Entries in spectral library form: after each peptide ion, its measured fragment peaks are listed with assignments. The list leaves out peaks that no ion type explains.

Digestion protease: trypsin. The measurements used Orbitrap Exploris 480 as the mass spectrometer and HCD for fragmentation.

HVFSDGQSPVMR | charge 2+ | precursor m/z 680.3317
110.07	31	Imm-H
120.08	2	Imm-F
175.12	5	y1
209.14	56	a2
237.14	48	b2
366.19	11	b3-H2O
384.20	4	b3
485.26	2	y4-NH3
502.28	3	y4
586.27	3	b5
589.31	3	y5
671.33	4	precursor-H2O++
774.40	18	y7
889.42	6	y8
976.46	18	y9
1105.52	2	y10-H2O
1106.51	2	y10-NH3
1123.53	100	y10
1222.60	19	y11
Probability correct: 99%

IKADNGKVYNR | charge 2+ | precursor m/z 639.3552
175.12	12	y1
242.19	17	b2
272.14	5	y2-NH3
289.17	6	y2
313.22	9	b3
425.73	7	y7++
428.26	10	b4
452.23	16	y3
483.25	7	y8++
510.26	4	y9-NH3++
518.77	35	y9++
551.30	19	y4
574.30	12	y10-NH3++
582.81	82	y10++
630.35	11	precursor-H2O++
630.84	46	precursor-NH3++
679.40	6	y5
736.42	17	y6
850.46	35	y7
965.48	35	y8
1018.52	17	y9-H2O
1036.52	100	y9
Probability correct: 99%

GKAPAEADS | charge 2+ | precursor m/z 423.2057
102.06	14	Imm-E
106.05	100	y1
159.08	11	AD-CO internal
169.10	22	b2-NH3
186.13	39	b2
187.07	26	AD internal
203.07	40	y2-H2O
221.08	47	y2
239.15	20	b3-H2O
240.14	10	b3-NH3
257.16	19	b3
274.10	19	y3-H2O
298.14	27	PAE internal
369.18	32	APAE internal
425.25	19	b5
484.21	49	PAEAD internal
536.29	14	b6-H2O
554.30	57	b6
571.24	11	y6-H2O
607.33	10	b7-H2O
625.33	27	b7
642.27	11	y7-H2O
740.36	28	b8
Probability correct: 99%

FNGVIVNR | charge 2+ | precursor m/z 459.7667
120.08	100	Imm-F
175.12	18	y1
234.13	5	a2
245.09	9	b2-NH3
262.12	15	b2
272.14	5	y2-NH3
289.17	6	y2
319.14	18	b3
388.23	25	y3
450.76	7	precursor-H2O++
501.32	85	y4
600.39	12	y5
657.41	67	y6
754.43	10	y7-NH3
771.45	26	y7
Probability correct: 99%